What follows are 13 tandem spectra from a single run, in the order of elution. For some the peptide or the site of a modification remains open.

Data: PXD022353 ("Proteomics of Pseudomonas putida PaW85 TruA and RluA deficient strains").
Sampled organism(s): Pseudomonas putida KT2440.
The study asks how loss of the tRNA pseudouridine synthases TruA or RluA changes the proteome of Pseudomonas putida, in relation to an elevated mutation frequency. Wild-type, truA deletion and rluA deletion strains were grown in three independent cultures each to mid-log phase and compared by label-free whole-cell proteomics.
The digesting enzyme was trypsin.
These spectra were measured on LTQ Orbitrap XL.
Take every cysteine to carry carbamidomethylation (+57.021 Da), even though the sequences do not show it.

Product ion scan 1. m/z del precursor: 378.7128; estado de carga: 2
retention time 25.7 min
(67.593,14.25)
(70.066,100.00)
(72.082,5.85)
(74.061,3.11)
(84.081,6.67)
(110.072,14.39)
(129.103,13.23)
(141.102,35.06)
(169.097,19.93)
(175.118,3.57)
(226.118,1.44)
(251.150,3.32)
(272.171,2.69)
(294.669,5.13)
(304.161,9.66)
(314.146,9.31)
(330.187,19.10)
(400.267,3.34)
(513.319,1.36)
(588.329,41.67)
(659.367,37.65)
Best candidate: PAGMKPR (almost certain, 99%)
Ion assignments: imm P (70.066) | y(5) (588.329) | y(6) (659.367) | a(2) (141.102) | b(2) (169.097) | y(6)++ (330.187) | imm K-NH3 (84.081) | y(5)++ (294.669) | y(1) (175.118) | y(3) (400.267) | y(2) (272.171) | b(3) (226.118)

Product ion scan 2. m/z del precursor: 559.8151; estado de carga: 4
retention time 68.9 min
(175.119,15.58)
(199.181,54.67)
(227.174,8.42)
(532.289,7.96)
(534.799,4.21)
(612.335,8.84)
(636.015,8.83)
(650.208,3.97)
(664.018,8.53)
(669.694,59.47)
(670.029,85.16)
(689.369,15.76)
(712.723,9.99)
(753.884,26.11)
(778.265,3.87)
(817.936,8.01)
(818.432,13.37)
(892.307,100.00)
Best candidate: VKTASLKEGEKPVFYRPER isolated at M+2 (highly likely, 90%)
Ion assignments: y(17)+++ isotope (670.029) | y(17)+++ (669.694) | y(12)++ (753.884) | y(11)++ (689.369) | y(1) (175.119) | y(13)++ isotope (818.432) | y(15)+++ (612.335) | y(16)+++ (636.015) | y(13)++ (817.936) | y(8)++ (532.289)

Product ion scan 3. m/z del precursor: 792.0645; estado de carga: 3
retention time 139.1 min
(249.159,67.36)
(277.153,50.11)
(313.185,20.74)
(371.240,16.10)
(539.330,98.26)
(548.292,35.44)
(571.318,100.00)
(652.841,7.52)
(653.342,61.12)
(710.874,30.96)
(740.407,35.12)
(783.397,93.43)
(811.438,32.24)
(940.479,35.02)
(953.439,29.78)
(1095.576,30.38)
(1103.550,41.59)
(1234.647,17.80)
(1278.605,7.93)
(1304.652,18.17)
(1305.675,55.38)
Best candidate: VVDNTLQTAQQAYEASNPAPVR isolated at M+2 (about even, 50%); alternatively VVDN(+0.98)TLQTAQQAYEASNPAPVR isolated at M+1 (less likely, 20%); alternatively VVDNTLQTAQ(+0.98)QAYEASNPAPVR isolated at M+1 (less likely, 5%); alternatively VVDNTLQTAQQ(+0.98)AYEASNPAPVR isolated at M+1 (less likely, 5%); alternatively other (less likely, 20%)
Ion assignments (best match): y(5) (539.330) | y(10) (1103.550) | y(7) (740.407) | y(9) (940.479) | y(8) (811.438) | y(3) (371.240)

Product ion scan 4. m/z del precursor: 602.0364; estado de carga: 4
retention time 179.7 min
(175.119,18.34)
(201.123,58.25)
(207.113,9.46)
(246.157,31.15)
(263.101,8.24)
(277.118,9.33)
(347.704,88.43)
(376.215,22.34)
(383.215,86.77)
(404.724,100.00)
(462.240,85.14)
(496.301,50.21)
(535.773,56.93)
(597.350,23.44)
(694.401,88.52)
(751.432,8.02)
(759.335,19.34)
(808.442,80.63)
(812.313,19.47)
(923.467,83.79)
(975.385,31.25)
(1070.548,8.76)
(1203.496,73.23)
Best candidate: EGFETEHYIDIFDGGPTLHAR isolated at M+1 (almost certain, 99%)
Ion assignments: y(8)++ (404.724) | y(6) (694.401) | y(6)++ (347.704) | y(3) (383.215) | y(9)++ (462.240) | y(9) (923.467) | y(8) (808.442) | b(10)-H2O (1203.496) | y(10)++ (535.773) | y(4) (496.301) | b(8)-H2O (975.385) | y(2) (246.157) | y(5) (597.350) | y(7)++ (376.215) | b(7)-H2O (812.313) | y(1) (175.119) | internal FE (277.118) | y(10) (1070.548) | internal FD (263.101) | y(7) (751.432)

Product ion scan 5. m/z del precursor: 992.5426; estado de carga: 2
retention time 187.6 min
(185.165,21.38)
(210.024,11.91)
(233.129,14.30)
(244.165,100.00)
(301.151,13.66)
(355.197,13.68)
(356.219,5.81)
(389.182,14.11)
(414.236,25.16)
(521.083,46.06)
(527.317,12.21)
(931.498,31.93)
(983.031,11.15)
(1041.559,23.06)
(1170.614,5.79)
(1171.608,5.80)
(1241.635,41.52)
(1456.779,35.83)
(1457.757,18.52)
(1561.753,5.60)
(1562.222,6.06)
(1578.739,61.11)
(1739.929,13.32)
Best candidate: VSNLLSKAEGAIAEQVEPK isolated at M+1 (highly likely, 90%)
Ion assignments: y(2) (244.165) | y(12) (1241.635) | y(14) (1456.779) | b(4) (414.236) | y(10) (1041.559) | y(3)-H2O (355.197) | b(3) (301.151) | b(17) (1739.929) | b(5) (527.317) | prec-H2O++ (983.031) | y(11) isotope (1171.608) | y(11) (1170.614)

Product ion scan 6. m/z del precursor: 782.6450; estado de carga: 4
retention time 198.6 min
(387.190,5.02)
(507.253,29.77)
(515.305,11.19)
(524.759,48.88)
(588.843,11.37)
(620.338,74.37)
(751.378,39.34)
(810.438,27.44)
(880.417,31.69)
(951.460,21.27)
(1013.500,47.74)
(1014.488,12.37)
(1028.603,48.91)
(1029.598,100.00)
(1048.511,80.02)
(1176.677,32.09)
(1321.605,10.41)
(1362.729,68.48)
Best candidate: IIHKLEAGICWINAWGESPAEMPVGGYK isolated at M+1 (highly likely, 90%)
Ion assignments: y(10) (1048.511) | y(6) (620.338) | y(10)++ (524.759) | y(7) (751.378) | y(8) (880.417) | b(14)++ (810.438) | y(9) (951.460) | y(13) (1321.605)

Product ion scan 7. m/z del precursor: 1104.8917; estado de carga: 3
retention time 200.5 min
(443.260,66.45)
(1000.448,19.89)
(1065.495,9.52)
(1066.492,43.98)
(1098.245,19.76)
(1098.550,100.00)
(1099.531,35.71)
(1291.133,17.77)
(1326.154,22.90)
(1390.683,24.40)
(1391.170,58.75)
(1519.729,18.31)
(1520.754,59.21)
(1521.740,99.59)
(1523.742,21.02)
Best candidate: STTLKEASEVTNKEGTLAHTLVHDALEEMR isolated at M+2 (about even, 55%); alternatively other (about even, 45%)
Ion assignments: prec-NH3+++ (1098.550) | y(13) (1521.740) | internal VTNK (443.260) | y(9) (1099.531) | y(25)++ (1390.683) | y(24)++ (1326.154) | y(8) (1000.448)

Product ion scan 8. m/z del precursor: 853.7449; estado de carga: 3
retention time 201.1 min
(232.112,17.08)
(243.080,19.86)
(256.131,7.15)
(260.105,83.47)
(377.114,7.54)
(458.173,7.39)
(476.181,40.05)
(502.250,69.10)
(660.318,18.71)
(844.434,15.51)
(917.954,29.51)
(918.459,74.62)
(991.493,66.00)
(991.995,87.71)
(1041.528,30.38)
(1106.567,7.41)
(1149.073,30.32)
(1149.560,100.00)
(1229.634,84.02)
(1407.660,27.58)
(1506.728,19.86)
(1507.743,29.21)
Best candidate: VCSEVFGSAKVDFDKIDSAPEEK isolated at M+2 (highly likely, 90%)
Ion assignments: y(21)++ (1149.560) | y(18)++ (991.995) | b(2) (260.105) | y(17)++ (918.459) | y(4) (502.250) | b(4) (476.181) | y(19)++ (1041.528) | y(6) (660.318) | a(2) (232.112) | internal CSE (377.114) | b(4)-H2O (458.173) | internal SAP (256.131)

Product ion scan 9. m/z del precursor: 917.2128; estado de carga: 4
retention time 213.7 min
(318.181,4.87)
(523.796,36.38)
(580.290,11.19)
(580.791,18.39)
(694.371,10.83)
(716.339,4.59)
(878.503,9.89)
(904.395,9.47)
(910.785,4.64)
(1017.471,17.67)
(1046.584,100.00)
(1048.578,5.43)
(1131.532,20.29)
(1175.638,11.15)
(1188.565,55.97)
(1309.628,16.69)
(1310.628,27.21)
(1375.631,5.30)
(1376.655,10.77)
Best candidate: GFLFPEHTYFHRVEPFEGANIEPAALEFTGIK isolated at M+2 (highly likely, 90%)
Ion assignments: y(10) (1046.584) | b(20)++ (1188.565) | y(10)++ (523.796) | b(19)++ (1131.532) | b(22)++ (1309.628) | y(11) (1175.638) | y(6) (694.371) | b(11) (1376.655) | y(8) (878.503) | b(3) (318.181)

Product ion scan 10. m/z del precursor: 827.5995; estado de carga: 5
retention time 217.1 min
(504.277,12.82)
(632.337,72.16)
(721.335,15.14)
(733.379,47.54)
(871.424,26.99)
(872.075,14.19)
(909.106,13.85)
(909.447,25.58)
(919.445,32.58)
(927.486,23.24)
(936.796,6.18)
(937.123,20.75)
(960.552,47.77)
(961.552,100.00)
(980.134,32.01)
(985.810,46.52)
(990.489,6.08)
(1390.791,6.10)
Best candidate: NVMGWKDANSTEFDRNSGHPVVGLITEWADATGAVETR isolated at M+3 (about even, 50%); alternatively other (about even, 50%)
Ion assignments: y(6) (632.337) | y(7) (733.379) | b(27)+++ (985.810) | y(9) (919.445) | b(24)+++ (871.424) | b(25)+++ isotope (909.447) | b(25)+++ (909.106) | y(4) (504.277) | y(10) (990.489)

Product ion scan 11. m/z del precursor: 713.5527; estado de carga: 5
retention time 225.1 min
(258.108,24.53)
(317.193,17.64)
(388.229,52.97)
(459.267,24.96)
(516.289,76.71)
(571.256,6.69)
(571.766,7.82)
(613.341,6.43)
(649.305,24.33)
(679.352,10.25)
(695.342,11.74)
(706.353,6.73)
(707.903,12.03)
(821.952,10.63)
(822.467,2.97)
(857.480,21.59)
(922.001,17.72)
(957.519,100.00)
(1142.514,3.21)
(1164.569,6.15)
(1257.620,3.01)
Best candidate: AADLDEAQAQEALKAAENALNLKGADFDYGAAAAR isolated at M+1 (about even, 45%); alternatively AADLDEAQAQEALKAAENALN(+0.98)LKGADFDYGAAAAR (less likely, 5%); alternatively AADLDEAQAQEALKAAEN(+0.98)ALNLKGADFDYGAAAAR (less likely, 5%); alternatively other (about even, 45%)
Ion assignments (best match): y(6) (516.289) | y(4) (388.229) | y(5) (459.267) | b(3) (258.108) | y(3) (317.193) | y(7) (679.352) | y(34)+++ (1164.569)

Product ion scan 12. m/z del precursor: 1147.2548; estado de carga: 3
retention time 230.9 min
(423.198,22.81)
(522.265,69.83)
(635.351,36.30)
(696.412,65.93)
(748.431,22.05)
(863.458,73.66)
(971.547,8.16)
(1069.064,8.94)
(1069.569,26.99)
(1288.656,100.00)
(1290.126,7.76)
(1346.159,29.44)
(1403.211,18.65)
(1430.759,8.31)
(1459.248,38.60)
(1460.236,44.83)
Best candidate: VADHVLLDPAAVMHSSMADLAHSVGISEPTIVR isolated at M+1 (about even, 60%); alternatively other (about even, 40%)
Ion assignments: y(25)++ (1288.656) | b(8) (863.458) | b(5) (522.265) | y(28)++ (1459.248) | b(6) (635.351) | y(26)++ (1346.159) | b(4) (423.198) | b(7) (748.431) | y(9) (971.547)

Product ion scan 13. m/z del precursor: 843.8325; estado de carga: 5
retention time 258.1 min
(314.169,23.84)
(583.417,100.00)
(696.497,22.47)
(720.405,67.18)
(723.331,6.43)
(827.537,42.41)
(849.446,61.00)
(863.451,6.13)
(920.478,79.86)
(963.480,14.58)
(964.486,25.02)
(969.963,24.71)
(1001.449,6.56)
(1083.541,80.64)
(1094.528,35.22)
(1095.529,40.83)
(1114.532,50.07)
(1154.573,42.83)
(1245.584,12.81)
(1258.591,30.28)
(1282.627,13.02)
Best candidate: EFAPHLAPNEKSPEYIDYLQWIHFSESSAMLPLLLK isolated at M+1 (about even, 60%); alternatively other (about even, 40%)
Ion assignments: y(5) (583.417) | y(7) (827.537) | b(17)++ (969.963) | y(6) (696.497) | b(8) (863.451)